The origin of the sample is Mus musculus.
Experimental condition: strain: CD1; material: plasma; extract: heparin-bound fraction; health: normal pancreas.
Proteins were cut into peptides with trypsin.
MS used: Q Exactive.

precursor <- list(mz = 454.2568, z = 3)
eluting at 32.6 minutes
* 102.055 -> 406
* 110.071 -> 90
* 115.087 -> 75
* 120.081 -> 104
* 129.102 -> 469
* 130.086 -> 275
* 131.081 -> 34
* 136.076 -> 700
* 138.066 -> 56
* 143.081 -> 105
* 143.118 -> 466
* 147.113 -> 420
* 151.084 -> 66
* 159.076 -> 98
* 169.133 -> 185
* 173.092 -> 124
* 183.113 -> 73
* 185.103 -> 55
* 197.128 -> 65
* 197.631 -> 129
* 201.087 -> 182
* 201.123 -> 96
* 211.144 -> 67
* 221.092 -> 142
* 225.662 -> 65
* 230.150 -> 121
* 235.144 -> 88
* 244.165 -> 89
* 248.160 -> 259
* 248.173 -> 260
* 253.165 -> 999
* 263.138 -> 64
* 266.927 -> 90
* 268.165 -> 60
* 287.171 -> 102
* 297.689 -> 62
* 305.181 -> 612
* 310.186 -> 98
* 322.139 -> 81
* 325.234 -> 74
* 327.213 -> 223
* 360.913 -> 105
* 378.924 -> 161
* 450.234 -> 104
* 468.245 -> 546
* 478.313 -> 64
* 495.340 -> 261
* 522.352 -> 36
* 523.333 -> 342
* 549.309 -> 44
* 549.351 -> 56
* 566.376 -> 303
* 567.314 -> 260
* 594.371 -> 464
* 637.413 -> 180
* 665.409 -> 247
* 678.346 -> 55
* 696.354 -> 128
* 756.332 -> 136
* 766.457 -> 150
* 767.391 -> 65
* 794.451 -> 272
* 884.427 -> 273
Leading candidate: [Carbamidomethyl]-LRPVAAEVYGTK - moderate
Fragment matches: 253.165: b4-H2O++, 136.076: imm(Y), 305.181: y3, 468.245: y4, 129.102: y1-H2O, 143.118: a1, 594.371: b5, 147.113: y1, 102.055: imm(E), 523.333: b4, 566.376: a5, 130.086: y1-NH3, 794.451: b7, 495.340: a4, 567.314: y5, 248.160: y2, 665.409: b6, 327.213: b2, 169.133: int(PV-CO), 201.087: int(AE), 637.413: a6, 766.457: a7, 221.092: int(YG), 696.354: y6, 173.092: int(AE-CO), 230.150: y2-H2O, 143.081: int(AA), 450.234: y4-H2O, 287.171: y3-H2O, 159.076: int(GT), 310.186: b2-NH3, 235.144: int(VY-CO), 322.139: int(YGT), 115.087: int(AA-CO), 767.391: y7, 197.128: int(PV), 263.138: int(VY), 297.689: b5++, 268.165: int(PVA), 678.346: y6-H2O, 131.081: int(GT-CO)